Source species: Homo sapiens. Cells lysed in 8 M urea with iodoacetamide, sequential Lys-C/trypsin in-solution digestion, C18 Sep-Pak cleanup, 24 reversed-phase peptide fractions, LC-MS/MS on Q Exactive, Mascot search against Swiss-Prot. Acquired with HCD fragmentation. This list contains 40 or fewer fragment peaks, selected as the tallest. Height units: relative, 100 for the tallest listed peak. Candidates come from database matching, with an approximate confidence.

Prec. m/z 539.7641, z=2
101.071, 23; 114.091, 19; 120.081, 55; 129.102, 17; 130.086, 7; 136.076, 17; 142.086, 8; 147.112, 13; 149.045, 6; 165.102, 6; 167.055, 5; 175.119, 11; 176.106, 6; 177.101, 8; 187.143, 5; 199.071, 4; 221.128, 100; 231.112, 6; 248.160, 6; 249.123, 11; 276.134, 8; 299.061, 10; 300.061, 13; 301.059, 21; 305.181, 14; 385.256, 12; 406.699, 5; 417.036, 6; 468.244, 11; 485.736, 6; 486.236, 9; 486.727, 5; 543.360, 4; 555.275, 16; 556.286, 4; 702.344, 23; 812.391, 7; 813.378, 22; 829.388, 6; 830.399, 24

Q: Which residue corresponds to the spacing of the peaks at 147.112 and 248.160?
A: Gap 101.048: threonine (T), residue mass 101.048.

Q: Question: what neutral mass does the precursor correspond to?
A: It comes to 1077.514 Da, via (m/z − 1.00728) × 2.

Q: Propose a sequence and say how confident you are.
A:
1. TFQFSYGTK	99%

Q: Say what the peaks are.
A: 147.112: y1 | 248.160: y2 | 305.181: y3 | 468.244: y4 | 555.275: y5 | 702.344: y6 | 830.399: y7 | 249.123: b2 | 129.102: y1-H2O | 130.086: y1-NH3 | 812.391: y7-H2O | 813.378: y7-NH3 | 406.699: y7-H2O(2+) | 231.112: b2-H2O | 221.128: a2 | 276.134: internal FQ | 101.071: immonium Q | 120.081: immonium F | 136.076: immonium Y

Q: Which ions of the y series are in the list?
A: y1, y2, y3, y4, y5, y6 and y7.

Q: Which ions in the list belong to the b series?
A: b2.